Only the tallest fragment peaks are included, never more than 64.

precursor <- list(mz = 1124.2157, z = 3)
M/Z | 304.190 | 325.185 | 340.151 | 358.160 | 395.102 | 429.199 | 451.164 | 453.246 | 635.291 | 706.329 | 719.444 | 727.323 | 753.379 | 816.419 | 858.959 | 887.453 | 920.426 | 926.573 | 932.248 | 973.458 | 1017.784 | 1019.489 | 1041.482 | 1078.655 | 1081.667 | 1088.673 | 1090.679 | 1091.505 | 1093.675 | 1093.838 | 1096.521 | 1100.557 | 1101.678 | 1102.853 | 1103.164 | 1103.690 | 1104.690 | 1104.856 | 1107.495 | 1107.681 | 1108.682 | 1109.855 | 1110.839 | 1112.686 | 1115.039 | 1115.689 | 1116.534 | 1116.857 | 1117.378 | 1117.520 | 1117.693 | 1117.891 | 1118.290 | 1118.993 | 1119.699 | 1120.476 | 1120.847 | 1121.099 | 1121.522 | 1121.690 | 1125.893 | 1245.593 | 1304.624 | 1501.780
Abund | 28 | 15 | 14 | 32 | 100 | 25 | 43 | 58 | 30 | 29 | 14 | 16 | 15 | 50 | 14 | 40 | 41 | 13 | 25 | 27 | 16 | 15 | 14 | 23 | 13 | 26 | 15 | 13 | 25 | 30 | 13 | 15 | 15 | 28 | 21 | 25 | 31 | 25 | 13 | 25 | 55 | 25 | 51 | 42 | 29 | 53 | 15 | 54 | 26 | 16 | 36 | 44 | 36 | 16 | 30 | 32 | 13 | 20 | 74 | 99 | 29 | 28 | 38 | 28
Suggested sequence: (fo)-LTDAPNLQPGDAVTADIFQAGDLVDVAGQSMGR
Confidence: 30%
Lower-ranked matches: LT(fo)DAPNLQPGDAVTADIFQAGDLVDVAGQSMGR (confidence 10%)
Too few site-determining ions to place the modification firmly.
Peak assignments for the first candidate:
340.15  b3-H2O
358.16  b3
429.20  b4
635.29  y6
706.33  y7
753.38  b7
920.43  y9
1019.49  y10
1245.59  y25²⁺
1304.62  y13

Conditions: The analysed material came from Synechocystis sp. PCC 6803 substr. GT-I. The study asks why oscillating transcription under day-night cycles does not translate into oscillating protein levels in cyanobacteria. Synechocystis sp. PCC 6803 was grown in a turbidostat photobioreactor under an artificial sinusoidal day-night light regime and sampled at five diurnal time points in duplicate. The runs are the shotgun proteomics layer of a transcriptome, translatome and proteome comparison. Sample details: strain: PCC 6803 substrain GT-I; material: cells; medium: BG-11; setting: turbidostat photobioreactor, artificial day-night light regime, 7% CO2. The digest was prepared with trypsin. Instrument: Q Exactive HF; fragmentation: HCD.